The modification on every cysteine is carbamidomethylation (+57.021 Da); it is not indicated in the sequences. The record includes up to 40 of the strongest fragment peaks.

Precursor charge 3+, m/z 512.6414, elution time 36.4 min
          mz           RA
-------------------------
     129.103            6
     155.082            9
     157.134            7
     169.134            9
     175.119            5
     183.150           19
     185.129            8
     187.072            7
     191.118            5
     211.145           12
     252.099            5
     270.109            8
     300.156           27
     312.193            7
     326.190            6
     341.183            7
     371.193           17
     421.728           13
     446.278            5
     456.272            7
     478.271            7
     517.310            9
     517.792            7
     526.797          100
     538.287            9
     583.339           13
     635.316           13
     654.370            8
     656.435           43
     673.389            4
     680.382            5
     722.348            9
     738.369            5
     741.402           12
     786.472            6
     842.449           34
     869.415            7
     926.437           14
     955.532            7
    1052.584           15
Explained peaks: 673.389 -> y6, 786.472 -> y7, 538.287 -> b4, 326.190 -> b5(2+), 129.103 -> y1-H2O
Proposed sequence: FRPHLVLALDQVK, 0.90
Explained intensity: 6% | Backbone bonds with an ion: 4 of 12 | Neutral mass: 1534.902 Da
Probably co-isolated: ADLAIPITSHASLAR (3+), giving 175.119 -> y1, 187.072 -> b2, 300.156 -> b3, 371.193 -> b4, 517.310 -> y5, 654.370 -> y6, 741.402 -> y7, 842.449 -> y8, 955.532 -> y9, 1052.584 -> y10

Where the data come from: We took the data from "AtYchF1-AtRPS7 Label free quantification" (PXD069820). Derived from Arabidopsis thaliana. The sample: material: whole seedlings; time: 11 days old. enzyme=trypsin. Fragment spectra were generated by HCD and measured on Orbitrap Fusion Lumos.